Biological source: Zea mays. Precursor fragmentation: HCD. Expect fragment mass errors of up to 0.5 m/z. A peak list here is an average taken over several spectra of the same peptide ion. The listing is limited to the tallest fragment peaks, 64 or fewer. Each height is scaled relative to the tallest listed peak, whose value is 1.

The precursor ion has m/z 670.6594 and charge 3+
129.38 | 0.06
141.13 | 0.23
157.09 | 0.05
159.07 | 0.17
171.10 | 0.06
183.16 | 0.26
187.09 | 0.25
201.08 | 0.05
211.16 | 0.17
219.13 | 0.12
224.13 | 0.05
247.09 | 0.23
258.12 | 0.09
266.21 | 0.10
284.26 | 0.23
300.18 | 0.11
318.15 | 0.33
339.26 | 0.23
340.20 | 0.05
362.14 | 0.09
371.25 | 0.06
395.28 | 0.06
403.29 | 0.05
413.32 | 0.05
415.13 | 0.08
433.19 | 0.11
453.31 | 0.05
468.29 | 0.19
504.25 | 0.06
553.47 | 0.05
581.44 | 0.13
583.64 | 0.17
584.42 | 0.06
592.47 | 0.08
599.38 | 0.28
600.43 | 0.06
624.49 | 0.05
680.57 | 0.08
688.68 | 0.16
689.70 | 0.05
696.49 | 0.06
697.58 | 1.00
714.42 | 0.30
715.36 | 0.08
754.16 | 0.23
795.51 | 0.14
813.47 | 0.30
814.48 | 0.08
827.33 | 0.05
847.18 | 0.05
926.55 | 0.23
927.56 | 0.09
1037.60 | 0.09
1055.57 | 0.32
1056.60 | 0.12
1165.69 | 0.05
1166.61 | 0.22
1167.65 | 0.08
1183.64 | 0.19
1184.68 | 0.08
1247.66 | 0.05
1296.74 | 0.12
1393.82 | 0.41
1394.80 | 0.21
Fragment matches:
| m/z | ion |
|---|---|
| 284.26 | y2 +HK |
| 413.32 | y3 +E |
| 599.38 | y4 +W |
| 813.47 | y6 +VD |
| 926.55 | y7 +L |
| 1055.57 | y8 +E |
| 1183.64 | y9 +Q |
| 592.47 | y9(2+) |
| 1393.82 | y11 +PL |
| 697.58 | y11(2+) |
| 754.16 | y12(2+) +L |
| 847.18 | y14(2+) +DA |
| 187.09 | b2 +AD |
| 318.15 | b3 +M |
| 433.19 | b4 +D |
| 504.25 | b5 +A |
| 827.33 | b8 +LPL |
| 266.21 | y2-H2O |
| 581.44 | y4-H2O |
| 795.51 | y6-H2O |
| 1037.60 | y8-H2O |
| 1165.69 | y9-H2O |
| 1166.61 | y9-NH3 |
| 415.13 | b4-H2O |
| 300.18 | b3-H2O or y4(2+) |
| 714.42 | y5 or b7 |
| 1296.74 | y10 or b12 |
| 159.07 | imm(W) |
| 600.43 | y4 13C |
| 814.48 | y6 13C |
| 927.56 | y7 13C |
| 1056.60 | y8 13C |
| 1167.65 | y9-NH3 13C |
| 1184.68 | y9 13C |
| 1394.80 | y11 13C |
Proposed sequence: ADMDALPLQELVDWEHK (99%)
Matched intensity: 68%
Bond coverage: 12 of 16
Residues the ladder does not order: A1-D2, P7-L8, V12-D13, H16-K17